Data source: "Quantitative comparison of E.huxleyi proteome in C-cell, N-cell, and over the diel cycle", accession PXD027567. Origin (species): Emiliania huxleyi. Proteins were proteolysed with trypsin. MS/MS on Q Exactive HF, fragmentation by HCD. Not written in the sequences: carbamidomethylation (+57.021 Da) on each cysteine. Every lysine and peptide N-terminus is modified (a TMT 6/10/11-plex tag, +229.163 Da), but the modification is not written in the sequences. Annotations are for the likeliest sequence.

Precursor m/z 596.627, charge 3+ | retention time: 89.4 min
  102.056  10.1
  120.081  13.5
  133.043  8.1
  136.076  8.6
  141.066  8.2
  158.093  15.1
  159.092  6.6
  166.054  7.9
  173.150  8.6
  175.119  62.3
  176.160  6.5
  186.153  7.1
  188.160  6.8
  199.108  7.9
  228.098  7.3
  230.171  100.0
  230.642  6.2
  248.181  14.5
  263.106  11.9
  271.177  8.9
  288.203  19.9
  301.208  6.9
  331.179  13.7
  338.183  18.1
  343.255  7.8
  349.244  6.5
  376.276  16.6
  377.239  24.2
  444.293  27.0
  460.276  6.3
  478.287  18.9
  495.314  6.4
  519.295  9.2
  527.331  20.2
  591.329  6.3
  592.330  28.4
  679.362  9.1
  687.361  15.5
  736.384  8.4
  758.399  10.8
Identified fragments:
175.119,y1 +R
288.203,y2 +L
444.293,y4 +GV
591.329,y5 +M[Oxidation]
377.239,b1 +F
478.287,b2 +T
592.330,b3 +N
679.362,b4 +S
736.384,b5 +G
158.093,y1-NH3
271.177,y2-NH3
527.331,y5-CH4SO
687.361,y6-CH4SO
758.399,y7-CH4SO
460.276,b2-H2O
349.244,a1
102.056,immonium E
120.081,immonium F
133.043,immonium C(cam)
230.171,cleaved tag
Interpretation: FTNSGTEACM[Oxidation]GVLR 99%
PTMs: oxidation on M10 | Formula: C71[13C]4H123N20[15N]O25S2 | Monoisotopic mass: 1786.8545 Da | Share of listed intensity explained: 69% | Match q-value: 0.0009